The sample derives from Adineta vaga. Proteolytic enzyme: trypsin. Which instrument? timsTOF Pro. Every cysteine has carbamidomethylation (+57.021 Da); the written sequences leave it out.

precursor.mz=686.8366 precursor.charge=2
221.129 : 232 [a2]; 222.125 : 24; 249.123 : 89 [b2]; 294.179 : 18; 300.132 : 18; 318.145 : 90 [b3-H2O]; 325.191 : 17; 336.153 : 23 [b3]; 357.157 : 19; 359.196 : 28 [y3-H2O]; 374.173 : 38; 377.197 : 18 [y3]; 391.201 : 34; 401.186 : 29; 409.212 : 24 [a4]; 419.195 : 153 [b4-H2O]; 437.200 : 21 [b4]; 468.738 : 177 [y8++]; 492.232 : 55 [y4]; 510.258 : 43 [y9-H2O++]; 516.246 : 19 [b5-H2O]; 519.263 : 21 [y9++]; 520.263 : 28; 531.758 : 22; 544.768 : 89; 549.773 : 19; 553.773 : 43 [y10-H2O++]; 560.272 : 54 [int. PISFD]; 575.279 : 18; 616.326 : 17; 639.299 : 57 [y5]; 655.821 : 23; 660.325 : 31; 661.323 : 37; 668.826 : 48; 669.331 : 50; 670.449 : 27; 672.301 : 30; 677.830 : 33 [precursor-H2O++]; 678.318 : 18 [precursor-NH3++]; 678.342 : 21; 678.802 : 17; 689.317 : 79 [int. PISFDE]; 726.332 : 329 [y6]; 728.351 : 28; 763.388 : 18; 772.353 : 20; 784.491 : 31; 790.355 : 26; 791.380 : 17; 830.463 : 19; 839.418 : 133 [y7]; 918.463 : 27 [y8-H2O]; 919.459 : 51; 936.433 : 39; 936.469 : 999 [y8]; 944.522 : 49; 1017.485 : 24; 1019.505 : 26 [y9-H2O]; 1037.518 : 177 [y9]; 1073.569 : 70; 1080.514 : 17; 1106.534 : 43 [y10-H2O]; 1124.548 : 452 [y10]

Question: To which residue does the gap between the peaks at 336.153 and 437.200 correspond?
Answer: The difference is 101.047, which corresponds to threonine (T), residue mass 101.048.

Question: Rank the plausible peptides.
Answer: TFSTPISFDETK (prob. 99%)

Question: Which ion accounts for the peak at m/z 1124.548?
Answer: m/z 1124.548 is assigned as y10, that is, the last 10 residues (STPISFDETK), charge 1+.